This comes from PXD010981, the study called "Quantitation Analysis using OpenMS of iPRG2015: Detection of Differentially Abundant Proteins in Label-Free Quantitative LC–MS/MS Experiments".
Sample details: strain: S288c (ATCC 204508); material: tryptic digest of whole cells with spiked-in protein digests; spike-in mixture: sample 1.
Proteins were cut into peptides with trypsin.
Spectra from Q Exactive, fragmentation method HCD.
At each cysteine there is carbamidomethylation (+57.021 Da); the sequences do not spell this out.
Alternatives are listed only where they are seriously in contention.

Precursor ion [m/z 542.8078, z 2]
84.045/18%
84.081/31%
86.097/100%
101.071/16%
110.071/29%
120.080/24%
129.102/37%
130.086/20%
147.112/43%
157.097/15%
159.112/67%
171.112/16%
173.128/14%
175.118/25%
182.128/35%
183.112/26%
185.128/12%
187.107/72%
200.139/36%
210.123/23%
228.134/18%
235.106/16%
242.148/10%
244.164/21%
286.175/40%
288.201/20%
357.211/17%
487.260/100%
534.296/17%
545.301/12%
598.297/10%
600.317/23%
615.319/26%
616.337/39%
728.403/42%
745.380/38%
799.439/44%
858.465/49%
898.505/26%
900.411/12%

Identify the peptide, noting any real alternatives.
- SVVALQPGSAR, 99%

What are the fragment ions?
imm(L/I) = 86.097, y5 = 487.260, b2 = 187.107, a2 = 159.112, y8 = 799.439, y7 = 728.403, b3 = 286.175, y9 = 898.505, y6 = 615.319, y1 = 175.118, imm(Q-NH3) = 84.045, parent-NH3++ = 534.296, b4 = 357.211, imm(Q) = 101.071, int(VA) = 171.112, int(AL) = 185.128, int(LQ) = 242.148, y6-NH3 = 598.297

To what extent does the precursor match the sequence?
The computed m/z is 542.8091; the error is therefore -2.4 ppm.

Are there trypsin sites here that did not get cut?
The peptide contains none.